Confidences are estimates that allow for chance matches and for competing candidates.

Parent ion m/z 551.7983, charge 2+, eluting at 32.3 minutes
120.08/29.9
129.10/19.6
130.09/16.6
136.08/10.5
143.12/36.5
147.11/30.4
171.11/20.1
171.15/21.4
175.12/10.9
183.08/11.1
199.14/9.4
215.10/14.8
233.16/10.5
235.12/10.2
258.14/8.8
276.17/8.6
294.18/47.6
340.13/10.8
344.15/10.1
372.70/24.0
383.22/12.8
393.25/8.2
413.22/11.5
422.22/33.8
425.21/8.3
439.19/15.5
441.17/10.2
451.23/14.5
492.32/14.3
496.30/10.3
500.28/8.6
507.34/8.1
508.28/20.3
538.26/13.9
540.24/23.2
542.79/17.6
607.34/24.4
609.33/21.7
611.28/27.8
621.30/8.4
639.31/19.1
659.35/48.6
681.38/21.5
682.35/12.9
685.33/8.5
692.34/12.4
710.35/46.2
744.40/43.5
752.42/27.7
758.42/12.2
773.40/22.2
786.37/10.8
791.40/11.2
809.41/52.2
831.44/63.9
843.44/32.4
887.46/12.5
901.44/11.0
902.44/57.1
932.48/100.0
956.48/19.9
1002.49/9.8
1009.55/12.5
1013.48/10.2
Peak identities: 932.48 is y_8+, 831.44 is y_7+, 809.41 is b_8+, 294.18 is y_2+, 710.35 is b_7+, 744.40 is y_6+, 143.12 is a_2+, 147.11 is y_1+, 120.08 is imm. F, 611.28 is b_6+, 607.34 is y_5+, 372.70 is y_6++, 171.15 is internal VV-CO, 171.11 is b_2+, 956.48 is b_9+, 129.10 is y_1-H2O+, 542.79 is p-H2O++, 130.09 is y_1-NH3+, 439.19 is internal SHDV, 215.10 is internal DV, 451.23 is internal HDVV, 492.32 is y_4+, 682.35 is a_7+, 692.34 is b_7-H2O+, 791.40 is b_8-H2O+, 340.13 is internal SHD, 441.17 is internal TSHD, 199.14 is internal VV, 276.17 is y_2-H2O+, 393.25 is y_3+
Best match: GLTSHDVVFK
Reliability: 99%
Other candidates: n/a
Modifications: none
Molecular formula: C50H79N13O15
Mass error: +0.2 ppm
Matched intensity: 58%
Cleavages seen: 8 of 9
From protein: tRNA pseudouridine synthase B (truB, P65854)
Taxon: Staphylococcus aureus

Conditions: Species of origin: Staphylococcus aureus. The study asks how host-mediated stress (acidic pH, neutrophils, murine abscesses) and antibiotic treatment promote antibiotic-tolerant persisters in Staphylococcus aureus. Proteomics of insoluble protein fractions was used to link protein aggregation with dormancy and regrowth. Sample conditions: extract: insoluble protein fraction, trypsin digest. Enzymatic digestion was performed using trypsin. What were the spectra measured on? Q Exactive.